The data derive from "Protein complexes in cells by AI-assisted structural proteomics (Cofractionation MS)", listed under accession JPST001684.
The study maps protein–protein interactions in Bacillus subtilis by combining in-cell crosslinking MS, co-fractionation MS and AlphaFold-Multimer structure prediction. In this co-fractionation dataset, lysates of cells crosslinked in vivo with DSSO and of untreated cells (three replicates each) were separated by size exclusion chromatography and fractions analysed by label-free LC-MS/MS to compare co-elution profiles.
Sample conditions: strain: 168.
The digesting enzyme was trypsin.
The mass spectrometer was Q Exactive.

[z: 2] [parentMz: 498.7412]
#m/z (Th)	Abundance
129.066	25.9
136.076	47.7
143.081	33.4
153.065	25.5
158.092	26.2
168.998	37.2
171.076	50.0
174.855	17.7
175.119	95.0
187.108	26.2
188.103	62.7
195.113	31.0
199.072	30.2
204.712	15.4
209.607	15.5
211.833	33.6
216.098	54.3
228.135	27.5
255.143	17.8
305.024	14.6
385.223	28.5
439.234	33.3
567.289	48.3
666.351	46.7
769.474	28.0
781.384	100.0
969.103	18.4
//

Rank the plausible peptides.
NTDVQTYR
Probability correct: 0.99

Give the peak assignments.
imm(Y) = 136.076, y1-NH3 = 158.092, y1 = 175.119, a2 = 188.103, b2-NH3 = 199.072, b2 = 216.098, internal VQ = 228.135, y3 = 439.234, y4 = 567.289, y5 = 666.351, y6 = 781.384

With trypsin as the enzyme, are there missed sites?
No site was missed.